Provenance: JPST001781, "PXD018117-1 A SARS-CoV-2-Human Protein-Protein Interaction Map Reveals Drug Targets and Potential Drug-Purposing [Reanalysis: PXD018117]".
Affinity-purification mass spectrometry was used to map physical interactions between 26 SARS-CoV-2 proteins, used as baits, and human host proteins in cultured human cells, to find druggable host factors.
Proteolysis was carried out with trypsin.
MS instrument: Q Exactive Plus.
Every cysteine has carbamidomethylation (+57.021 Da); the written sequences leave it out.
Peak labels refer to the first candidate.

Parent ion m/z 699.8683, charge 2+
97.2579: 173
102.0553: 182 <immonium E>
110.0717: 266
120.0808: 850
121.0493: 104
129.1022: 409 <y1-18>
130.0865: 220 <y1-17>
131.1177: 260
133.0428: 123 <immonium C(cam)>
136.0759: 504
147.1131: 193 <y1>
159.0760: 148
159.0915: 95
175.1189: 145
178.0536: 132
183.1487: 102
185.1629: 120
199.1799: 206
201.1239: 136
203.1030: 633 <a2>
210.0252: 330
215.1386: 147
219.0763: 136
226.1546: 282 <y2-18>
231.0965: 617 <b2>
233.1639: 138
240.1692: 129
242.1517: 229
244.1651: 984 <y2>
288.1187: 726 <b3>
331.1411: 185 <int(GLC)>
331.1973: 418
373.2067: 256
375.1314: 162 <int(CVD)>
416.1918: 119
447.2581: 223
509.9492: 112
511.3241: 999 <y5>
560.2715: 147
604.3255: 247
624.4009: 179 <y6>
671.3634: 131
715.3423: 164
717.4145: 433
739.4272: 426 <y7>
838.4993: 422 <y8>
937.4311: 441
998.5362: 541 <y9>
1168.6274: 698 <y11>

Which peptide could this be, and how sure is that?
* TEGLCVDIPGIPK - 99%

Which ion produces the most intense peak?
m/z 511.3241 = y5; the last 5 residues (PGIPK), charge 1+.

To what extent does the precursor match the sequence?
Taking 699.8685 as the calculated m/z, the error equals -0.3 ppm.

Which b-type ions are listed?
b2 and b3.

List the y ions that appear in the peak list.
y1, y2, y5, y6, y7, y8, y9 and y11.